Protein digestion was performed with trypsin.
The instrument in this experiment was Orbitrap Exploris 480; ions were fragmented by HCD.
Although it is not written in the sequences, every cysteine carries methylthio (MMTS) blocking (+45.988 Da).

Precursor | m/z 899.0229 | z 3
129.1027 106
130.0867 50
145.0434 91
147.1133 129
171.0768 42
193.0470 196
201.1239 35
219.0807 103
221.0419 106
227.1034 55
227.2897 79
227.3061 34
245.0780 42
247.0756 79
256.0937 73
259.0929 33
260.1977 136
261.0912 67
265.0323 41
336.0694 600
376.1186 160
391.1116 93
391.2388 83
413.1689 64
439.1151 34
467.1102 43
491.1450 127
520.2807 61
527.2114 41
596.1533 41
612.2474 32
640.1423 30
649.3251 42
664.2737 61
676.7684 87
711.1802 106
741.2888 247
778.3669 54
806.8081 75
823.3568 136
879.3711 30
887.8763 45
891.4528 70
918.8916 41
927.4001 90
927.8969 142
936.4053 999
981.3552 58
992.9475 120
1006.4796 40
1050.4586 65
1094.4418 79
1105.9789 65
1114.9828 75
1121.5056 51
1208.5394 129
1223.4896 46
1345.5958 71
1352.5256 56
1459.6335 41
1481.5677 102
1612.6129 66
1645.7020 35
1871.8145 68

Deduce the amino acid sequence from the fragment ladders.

The precursor appears at m/z 899.0229 with charge 3+; its neutral mass is 2694.047 Da.

The y series is read from the C-terminus and starts from water plus a proton (19.018):
y1 147.1133: +128.0955 = K
y2 260.1977: +113.0844 = L/I
y3 391.2388: +131.0411 = M
y4 520.2807: +129.0419 = E
y5 649.3251: +129.0444 = E
y6 778.3669: +129.0418 = E
y7 891.4528: +113.0859 = L/I
y8 1006.4796: +115.0268 = D
y9 1121.5056: +115.0260 = D
y10 1208.5394: +87.0338 = S
y11 1345.5958: +137.0564 = H
y12 1459.6335: +114.0377 = N
y? 1645.7020: +186.0685 = a gap that may be W, or A + D, or E + G (this step gives no order)
y? 1871.8145: +226.1125 = a gap that may be E + P (this step gives no order)
Last y ion to MH+: 823.24 = a stretch of undetermined residues

b series (read from the N-terminus; start 1.007, a proton):
b2 221.0419: +220.0346 = a gap that may be A + C(+45.99) (this step gives no order)
b3 336.0694: +115.0275 = D
b4 467.1102: +131.0408 = M
b5 596.1533: +129.0431 = E
b6 711.1802: +115.0269 = D

b 711.1802 plus y 1871.8145 differs from the neutral mass plus two protons by 113.07 = L/I

Result: <220.0346>DMEDL<226.1125><186.0685>NHSDDLEEEMLK, incomplete where a mass is shown. L is written for L/I.

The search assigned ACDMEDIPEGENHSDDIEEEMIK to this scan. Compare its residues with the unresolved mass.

The gap of 220.0346 is AC(+45.99), calculated 220.034.
The gap of 226.1125 is PE, calculated 226.095.
The gap of 186.0685 is GE, calculated 186.064.
Its calculated mass is 2694.044 Da, and the precursor gives 2694.047.

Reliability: 0.99
Peaks accounted for:
129.1027: y_1-H2O
130.0867: y_1-NH3
147.1133: y_1
193.0470: a_2
219.0807: int. DM-CO
221.0419: b_2
227.1034: int. PE
245.0780: int. ED
247.0756: int. DM
259.0929: int. EE
260.1977: y_2
261.0912: int. ME
265.0323: int. CD
336.0694: b_3
376.1186: int. DME
391.2388: y_3
413.1689: int. PEGE
439.1151: a_4
467.1102: b_4
491.1450: int. DMED
520.2807: y_4
527.2114: int. PEGEN
596.1533: b_5
649.3251: y_5
664.2737: int. PEGENH
711.1802: b_6
778.3669: y_6
823.3568: y_14^2+
879.3711: y_15-NH3^2+
887.8763: y_15^2+
891.4528: y_7
927.4001: y_16-H2O^2+
927.8969: y_16-NH3^2+
936.4053: y_16^2+
992.9475: y_17^2+
1006.4796: y_8
1050.4586: y_18^2+
1105.9789: y_19-H2O^2+
1114.9828: y_19^2+
1121.5056: y_9
1208.5394: y_10
1345.5958: y_11
1459.6335: y_12
1645.7020: y_14
1871.8145: y_16